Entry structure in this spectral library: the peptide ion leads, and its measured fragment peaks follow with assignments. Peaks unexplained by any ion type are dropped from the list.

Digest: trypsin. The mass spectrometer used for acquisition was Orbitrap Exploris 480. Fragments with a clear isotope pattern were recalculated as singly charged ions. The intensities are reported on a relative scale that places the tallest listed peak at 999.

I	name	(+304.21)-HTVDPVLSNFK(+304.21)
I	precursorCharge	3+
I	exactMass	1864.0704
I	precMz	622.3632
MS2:
- 110.071	22 (immonium H)
- 120.080	39 (immonium F)
- 169.133	127 (internal-PV-CO)
- 173.128	69 (internal-TV-CO)
- 185.092	26 (internal-DP-CO)
- 197.128	60 (internal-PV)
- 201.123	50 (internal-TV)
- 202.081	22 (internal-SN)
- 213.086	69 (internal-DP)
- 221.640	43 (b1^2)
- 263.158	32 (b2-H2O^2)
- 305.213	175 (intact tag)
- 312.154	19 (internal-VDP)
- 312.691	20 (b3-H2O^2)
- 321.697	17 (b3^2)
- 397.243	57 (internal-PVLS)
- 442.272	93 (b1)
- 451.319	311 (y1)
- 543.319	167 (b2)
- 598.386	117 (y2)
- 614.392	77 (a3)
- 624.376	20 (b3-H2O)
- 642.387	71 (b3)
- 695.401	20 (y3-NH3)
- 712.428	65 (y3)
- 739.403	111 (b4-H2O)
- 757.414	999 (b4)
- 782.434	44 (y4-NH3)
- 799.461	157 (y4)
- 854.466	236 (b5)
- 895.521	29 (y5-NH3)
- 912.544	59 (y5)
- 925.540	82 (a6)
- 953.535	102 (b6)
$$$$
P(correct): 0.99

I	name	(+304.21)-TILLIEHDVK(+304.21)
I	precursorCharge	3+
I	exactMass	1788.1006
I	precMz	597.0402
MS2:
- 110.071	999 (immonium H)
- 305.213	261 (intact tag)
- 382.136	60 (internal-EHD)
- 406.261	137 (b1)
- 451.319	936 (y1)
- 519.344	209 (b2)
- 550.387	192 (y2)
- 632.429	542 (b3)
- 665.411	200 (y3)
- 745.513	347 (b4)
- 987.637	100 (b6)
- 1239.722	119 (b8)
$$$$
P(correct): 0.99

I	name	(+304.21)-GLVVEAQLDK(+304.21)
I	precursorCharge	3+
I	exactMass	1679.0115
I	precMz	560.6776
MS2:
- 183.076	47 (internal-EA-H2O)
- 200.102	109 (internal-AQ)
- 201.087	50 (internal-EA)
- 229.118	121 (internal-VE)
- 305.213	165 (intact tag)
- 362.235	96 (b1)
- 447.323	58 (a2)
- 451.319	751 (y1)
- 475.319	394 (b2)
- 546.394	48 (a3)
- 566.345	613 (y2)
- 574.387	999 (b3)
- 673.455	672 (b4)
- 679.430	227 (y3)
- 790.458	64 (y4-NH3)
- 802.498	342 (b5)
- 873.530	57 (b6)
$$$$
P(correct): 0.99